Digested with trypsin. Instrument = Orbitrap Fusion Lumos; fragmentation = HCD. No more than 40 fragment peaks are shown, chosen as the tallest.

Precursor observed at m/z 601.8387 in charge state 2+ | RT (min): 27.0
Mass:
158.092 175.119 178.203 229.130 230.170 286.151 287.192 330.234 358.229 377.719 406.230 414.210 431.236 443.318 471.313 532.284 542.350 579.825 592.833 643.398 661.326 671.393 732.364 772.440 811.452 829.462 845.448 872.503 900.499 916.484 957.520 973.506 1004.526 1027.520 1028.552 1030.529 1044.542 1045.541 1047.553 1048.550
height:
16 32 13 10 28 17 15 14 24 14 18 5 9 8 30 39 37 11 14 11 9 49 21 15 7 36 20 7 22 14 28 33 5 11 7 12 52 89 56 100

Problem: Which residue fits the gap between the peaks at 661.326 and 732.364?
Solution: The step is 71.038; alanine (A) has residue mass 71.037 and matches it.

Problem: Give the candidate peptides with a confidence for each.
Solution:
#1 (+229.16)-GALAETGAGAR (firm, 99%)

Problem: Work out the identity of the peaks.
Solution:
ion	m/z
y1	175.119
y5	431.236
y6	532.284
y7	661.326
y8	732.364
y9	845.448
y10	916.484
b1	287.192
b2	358.229
b3	471.313
b4	542.350
b5	671.393
b6	772.440
b7	829.462
b8	900.499
b9	957.520
b10	1028.552
y1-NH3	158.092
y2-NH3	229.130
y3-NH3	286.151
y5-NH3	414.210
b7-H2O	811.452
a2	330.234
a3	443.318
a5	643.398
a8	872.503
parent-H2O^2+	592.833
cleaved tag	230.170

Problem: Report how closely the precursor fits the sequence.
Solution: The theoretical value, m/z 601.8382, yields a relative error of +0.9 ppm.

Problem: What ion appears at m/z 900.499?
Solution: m/z 900.499, ion b8, the first 8 residues (GALAETGA), charge 1+.

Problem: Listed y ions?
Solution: y1, y5, y6, y7, y8, y9 and y10.